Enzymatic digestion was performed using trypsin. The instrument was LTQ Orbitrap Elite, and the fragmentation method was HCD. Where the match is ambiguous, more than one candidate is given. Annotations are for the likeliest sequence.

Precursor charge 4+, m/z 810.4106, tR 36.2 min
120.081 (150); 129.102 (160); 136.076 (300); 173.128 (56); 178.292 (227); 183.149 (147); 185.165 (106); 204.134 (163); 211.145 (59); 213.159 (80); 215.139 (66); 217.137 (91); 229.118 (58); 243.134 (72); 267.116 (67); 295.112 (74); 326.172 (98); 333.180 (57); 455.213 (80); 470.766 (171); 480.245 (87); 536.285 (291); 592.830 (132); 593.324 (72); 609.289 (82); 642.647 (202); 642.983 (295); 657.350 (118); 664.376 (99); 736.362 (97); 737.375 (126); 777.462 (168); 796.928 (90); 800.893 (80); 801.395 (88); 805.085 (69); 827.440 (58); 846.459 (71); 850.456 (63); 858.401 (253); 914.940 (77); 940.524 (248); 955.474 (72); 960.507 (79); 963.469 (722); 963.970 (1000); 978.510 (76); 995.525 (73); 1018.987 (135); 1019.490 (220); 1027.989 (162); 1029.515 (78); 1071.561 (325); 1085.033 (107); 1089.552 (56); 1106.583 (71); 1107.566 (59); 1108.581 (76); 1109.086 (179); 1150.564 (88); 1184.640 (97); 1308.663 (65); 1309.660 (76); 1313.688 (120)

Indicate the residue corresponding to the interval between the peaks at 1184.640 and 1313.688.
Gap of 129.048 observed, consistent with residue mass 129.043 for glutamate (E).

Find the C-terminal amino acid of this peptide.
Lysine [K].

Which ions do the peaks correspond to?
120.081  imm. F
129.102  y1-H2O
136.076  imm. Y
183.149  internal-PI-CO
185.165  internal-VI-CO
204.134  y2
211.145  internal-PI
213.159  internal-VI
215.139  internal-LE-CO
229.118  internal-EV
243.134  internal-LE
267.116  internal-YM-CO
295.112  internal-YM
326.172  internal-PID
333.180  y3
455.213  internal-EPID
470.766  b8++
480.245  y4
536.285  b9++
592.830  b10++
609.289  y5
642.647  y16+++
642.983  y16+++ isotope
657.350  b11++
664.376  b6
736.362  y12++
737.375  y6
777.462  b7
800.893  y13++
801.395  y13++ isotope
850.456  y7
858.401  y14++
914.940  y15++
940.524  b8
960.507  y8-H2O
963.469  y16++
963.970  y16++ isotope
1018.987  y17-H2O++
1019.490  y17-H2O++ isotope
1027.989  y17++
1071.561  b9
1089.552  y9-NH3
1106.583  y9
1184.640  b10
1308.663  y11
1309.660  y11 isotope
1313.688  b11

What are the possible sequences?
{"KHGLEVIYMIEPIDEYCVQQLKEFEGK": "99%"}

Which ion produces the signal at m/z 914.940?
Peak m/z 914.940 -> y15++: the last 15 residues (IDEYCVQQLKEFEGK), charge 2+.